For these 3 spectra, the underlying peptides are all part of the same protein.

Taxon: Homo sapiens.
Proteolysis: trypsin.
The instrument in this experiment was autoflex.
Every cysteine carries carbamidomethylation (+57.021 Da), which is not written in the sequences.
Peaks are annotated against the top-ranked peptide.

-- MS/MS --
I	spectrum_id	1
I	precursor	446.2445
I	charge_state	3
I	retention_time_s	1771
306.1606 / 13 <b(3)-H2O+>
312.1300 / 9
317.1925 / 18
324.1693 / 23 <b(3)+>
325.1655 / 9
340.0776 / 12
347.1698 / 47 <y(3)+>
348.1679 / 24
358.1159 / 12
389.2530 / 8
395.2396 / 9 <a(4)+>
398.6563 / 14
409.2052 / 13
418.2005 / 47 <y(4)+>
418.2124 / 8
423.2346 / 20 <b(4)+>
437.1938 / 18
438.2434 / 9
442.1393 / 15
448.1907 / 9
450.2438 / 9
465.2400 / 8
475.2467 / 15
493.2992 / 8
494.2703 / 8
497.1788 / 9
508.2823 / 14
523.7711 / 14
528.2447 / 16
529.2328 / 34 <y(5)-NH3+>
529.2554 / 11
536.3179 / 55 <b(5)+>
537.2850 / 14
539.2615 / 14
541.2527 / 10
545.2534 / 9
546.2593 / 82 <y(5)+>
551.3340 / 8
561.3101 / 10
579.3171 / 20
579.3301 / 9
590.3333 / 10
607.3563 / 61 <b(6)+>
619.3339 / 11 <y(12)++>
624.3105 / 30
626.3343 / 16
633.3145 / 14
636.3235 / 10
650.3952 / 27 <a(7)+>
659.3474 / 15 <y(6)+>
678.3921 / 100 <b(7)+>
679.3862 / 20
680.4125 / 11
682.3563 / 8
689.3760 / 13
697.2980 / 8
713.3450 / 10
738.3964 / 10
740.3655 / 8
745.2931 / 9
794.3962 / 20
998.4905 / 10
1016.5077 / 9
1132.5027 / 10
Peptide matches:
1. VSHVLAALQAGN(+0.98)R | 95%

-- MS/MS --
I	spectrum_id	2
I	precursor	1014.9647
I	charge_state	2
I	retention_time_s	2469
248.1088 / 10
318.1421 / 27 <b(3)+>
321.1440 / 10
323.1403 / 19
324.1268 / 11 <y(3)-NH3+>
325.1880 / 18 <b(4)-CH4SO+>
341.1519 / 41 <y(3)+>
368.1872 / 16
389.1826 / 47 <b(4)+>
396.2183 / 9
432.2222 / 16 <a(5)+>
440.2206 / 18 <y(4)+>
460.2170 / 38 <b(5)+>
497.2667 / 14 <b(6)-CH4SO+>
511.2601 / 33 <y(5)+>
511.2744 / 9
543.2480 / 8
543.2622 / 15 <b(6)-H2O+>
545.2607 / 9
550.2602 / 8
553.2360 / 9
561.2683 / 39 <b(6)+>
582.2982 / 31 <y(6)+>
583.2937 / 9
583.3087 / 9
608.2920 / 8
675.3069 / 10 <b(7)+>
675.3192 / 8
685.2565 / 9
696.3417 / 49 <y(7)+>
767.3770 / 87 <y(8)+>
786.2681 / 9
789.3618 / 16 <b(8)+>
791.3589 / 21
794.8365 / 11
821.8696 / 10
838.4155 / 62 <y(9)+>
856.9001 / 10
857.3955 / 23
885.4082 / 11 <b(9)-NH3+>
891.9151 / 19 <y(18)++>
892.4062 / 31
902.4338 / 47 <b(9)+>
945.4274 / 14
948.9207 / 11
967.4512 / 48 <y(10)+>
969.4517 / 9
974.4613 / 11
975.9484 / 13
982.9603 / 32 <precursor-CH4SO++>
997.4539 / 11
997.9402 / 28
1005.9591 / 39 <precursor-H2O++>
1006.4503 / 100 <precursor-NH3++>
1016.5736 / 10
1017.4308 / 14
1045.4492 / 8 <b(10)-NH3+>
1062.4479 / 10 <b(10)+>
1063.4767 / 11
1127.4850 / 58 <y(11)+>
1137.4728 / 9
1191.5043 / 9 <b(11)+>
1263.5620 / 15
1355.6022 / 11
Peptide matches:
1. M(+15.99)VAAATNNLCEAANAAVQGH | 99%

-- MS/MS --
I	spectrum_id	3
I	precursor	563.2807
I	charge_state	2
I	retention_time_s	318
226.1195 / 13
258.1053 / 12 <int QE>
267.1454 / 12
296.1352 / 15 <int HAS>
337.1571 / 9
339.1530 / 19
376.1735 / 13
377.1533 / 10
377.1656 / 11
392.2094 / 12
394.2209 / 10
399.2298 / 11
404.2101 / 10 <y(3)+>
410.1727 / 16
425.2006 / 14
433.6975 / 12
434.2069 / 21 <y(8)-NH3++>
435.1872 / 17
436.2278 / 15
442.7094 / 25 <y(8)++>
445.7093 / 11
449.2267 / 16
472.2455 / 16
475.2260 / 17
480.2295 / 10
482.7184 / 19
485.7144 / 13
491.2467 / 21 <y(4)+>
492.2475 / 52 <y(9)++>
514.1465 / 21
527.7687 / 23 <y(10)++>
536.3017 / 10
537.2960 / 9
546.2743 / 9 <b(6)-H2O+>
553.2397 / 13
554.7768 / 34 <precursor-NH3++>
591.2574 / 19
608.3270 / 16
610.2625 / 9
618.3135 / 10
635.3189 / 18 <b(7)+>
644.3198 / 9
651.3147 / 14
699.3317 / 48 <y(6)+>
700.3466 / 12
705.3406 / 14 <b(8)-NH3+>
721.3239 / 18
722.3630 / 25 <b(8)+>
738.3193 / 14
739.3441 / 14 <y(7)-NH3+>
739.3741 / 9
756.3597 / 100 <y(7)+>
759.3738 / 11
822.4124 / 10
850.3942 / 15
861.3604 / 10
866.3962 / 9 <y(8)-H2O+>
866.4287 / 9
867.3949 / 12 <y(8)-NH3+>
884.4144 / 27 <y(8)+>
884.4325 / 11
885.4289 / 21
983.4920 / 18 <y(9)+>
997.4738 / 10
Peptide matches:
1. AAVQGHASQEK | 99%

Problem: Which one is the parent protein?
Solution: Talin-1 (TLN1, Q9Y490).